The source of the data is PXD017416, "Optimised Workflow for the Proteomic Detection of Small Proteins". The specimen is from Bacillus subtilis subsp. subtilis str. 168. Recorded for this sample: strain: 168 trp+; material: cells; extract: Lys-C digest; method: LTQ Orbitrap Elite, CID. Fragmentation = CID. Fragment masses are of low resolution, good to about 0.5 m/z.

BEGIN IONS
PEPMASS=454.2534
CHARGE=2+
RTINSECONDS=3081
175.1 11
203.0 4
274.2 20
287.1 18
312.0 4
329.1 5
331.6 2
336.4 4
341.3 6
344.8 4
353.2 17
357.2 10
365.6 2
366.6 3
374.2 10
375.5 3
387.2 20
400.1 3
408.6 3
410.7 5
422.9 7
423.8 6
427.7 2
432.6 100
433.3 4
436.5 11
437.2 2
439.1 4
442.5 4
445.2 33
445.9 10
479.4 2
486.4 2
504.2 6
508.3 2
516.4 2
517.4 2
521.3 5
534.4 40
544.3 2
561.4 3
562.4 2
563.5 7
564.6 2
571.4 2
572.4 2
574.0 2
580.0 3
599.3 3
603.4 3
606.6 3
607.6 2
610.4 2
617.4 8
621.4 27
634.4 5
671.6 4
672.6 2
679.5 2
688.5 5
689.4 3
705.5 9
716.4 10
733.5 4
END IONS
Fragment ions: 175.1 is y1; 274.2 is y2; 387.2 is y3; 534.4 is y4; 705.5 is y5; 353.2 is y5^2; 203.0 is b2; 374.2 is b3; 521.3 is b4; 357.2 is b3-17; 504.2 is b4-17; 617.4 is b5-17; 716.4 is b6-17; 445.2 is parent-18^2
Possible peptides:
1. SDK[+43.0058]FIVR	0.90
Modifications: carbamylation on K3 | Formula: C40H66N12O12 | Cleavages seen: 5 of 6 | Order not fixed by the main ion series: S1-D2